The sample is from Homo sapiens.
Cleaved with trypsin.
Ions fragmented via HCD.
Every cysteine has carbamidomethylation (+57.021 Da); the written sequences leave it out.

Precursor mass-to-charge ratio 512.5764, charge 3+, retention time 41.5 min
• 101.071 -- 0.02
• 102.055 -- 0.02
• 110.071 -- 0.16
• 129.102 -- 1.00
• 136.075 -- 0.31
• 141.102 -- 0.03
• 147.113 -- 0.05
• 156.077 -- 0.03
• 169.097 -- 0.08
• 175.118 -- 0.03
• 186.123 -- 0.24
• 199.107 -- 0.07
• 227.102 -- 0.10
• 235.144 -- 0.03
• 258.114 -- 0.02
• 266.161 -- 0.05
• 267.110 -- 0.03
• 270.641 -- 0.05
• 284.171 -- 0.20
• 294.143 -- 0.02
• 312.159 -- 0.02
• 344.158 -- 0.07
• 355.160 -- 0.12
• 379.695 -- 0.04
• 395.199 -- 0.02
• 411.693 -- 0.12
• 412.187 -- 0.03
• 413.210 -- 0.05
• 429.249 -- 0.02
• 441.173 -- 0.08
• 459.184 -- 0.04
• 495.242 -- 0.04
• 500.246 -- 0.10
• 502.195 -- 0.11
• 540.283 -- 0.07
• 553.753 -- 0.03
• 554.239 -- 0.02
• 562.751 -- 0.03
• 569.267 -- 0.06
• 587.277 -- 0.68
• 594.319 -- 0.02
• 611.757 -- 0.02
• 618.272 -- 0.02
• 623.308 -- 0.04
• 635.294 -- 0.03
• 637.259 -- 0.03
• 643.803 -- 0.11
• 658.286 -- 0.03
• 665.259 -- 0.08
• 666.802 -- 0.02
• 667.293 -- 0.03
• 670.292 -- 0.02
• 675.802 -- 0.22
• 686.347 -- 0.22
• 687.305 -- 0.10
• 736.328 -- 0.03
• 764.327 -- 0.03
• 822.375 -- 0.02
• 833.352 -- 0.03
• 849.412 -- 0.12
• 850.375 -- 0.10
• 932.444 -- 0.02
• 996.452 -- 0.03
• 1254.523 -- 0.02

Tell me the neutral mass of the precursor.
It comes to 1534.707 Da, via (m/z − 1.00728) × 3.

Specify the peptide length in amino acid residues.
Residues: 13.

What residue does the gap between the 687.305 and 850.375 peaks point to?
Gap: 163.070 | Match: tyrosine (Y) | Residue mass: 163.063

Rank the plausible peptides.
GKPEQM[+15.9949]YVSSEHK
Match confidence: almost certain, 99%
Other possibilities: none close

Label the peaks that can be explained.
y1-H2O: 129.102
y5: 587.277
imm(Y): 136.075
b2: 186.123
y11 2+: 675.802
y6: 686.347
y2: 284.171
imm(H): 110.071
internal PEQ: 355.160
y7: 849.412
y11-CH4SO 2+: 643.803
internal PEQM[+15.9949]: 502.195
b7: 850.375
b6: 687.305
y4: 500.246
internal PE: 227.102
b2-NH3: 169.097
internal SSEH: 441.173
internal PEQM[+15.9949]Y: 665.259
internal PE-CO: 199.107
b5: 540.283
b6 2+: 344.158
y5-H2O: 569.267
y2-H2O: 266.161
y1: 147.113
b5 2+: 270.641
y3: 413.210
b10-NH3 2+: 553.753
y9 2+: 562.751
y8: 996.452
internal PEQM[+15.9949]YV: 764.327
y11-NH3 2+: 667.293
internal EH: 267.110
b7-NH3: 833.352
y8-CH4SO: 932.444
b4-NH3: 395.199
y11-H2O 2+: 666.802
y5 2+: 294.143
y9-NH3 2+: 554.239
b11-NH3 2+: 618.272
imm(E): 102.055
b6-NH3: 670.292
imm(Q): 101.071
a7: 822.375

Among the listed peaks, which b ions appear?
b2, b5, b6 and b7.